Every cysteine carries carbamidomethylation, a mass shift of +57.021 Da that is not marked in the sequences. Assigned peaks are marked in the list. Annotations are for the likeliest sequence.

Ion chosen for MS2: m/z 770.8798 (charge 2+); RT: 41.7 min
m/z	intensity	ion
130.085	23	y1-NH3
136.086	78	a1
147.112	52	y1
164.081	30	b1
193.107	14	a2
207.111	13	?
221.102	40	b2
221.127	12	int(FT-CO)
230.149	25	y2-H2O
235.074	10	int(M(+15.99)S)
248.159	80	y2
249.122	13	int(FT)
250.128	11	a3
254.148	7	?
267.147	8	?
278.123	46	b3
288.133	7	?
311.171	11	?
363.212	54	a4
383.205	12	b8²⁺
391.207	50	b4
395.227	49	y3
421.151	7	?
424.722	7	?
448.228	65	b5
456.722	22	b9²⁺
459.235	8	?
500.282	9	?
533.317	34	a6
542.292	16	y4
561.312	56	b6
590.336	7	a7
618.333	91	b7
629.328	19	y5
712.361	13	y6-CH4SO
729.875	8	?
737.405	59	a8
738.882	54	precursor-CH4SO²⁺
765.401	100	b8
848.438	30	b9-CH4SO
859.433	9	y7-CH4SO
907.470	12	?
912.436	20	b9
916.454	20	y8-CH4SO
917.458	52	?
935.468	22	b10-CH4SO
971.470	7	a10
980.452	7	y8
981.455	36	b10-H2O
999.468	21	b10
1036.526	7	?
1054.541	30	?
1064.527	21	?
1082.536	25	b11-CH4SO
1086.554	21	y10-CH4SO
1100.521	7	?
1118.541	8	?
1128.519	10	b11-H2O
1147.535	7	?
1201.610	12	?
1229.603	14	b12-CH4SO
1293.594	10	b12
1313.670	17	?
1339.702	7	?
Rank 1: (+26.02)-HGGLGLGFM(+15.99)SFFTK (moderate, 80%)

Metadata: Taxonomy: Flavobacterium johnsoniae UW101. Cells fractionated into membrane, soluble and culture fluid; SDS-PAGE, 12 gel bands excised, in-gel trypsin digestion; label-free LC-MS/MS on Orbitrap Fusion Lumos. Experimental condition: strain: UW101; material: soluble fraction; extract: SDS-PAGE gel bands, trypsin digest. The proteins underwent trypsin digestion. Instrument used: Orbitrap Fusion Lumos.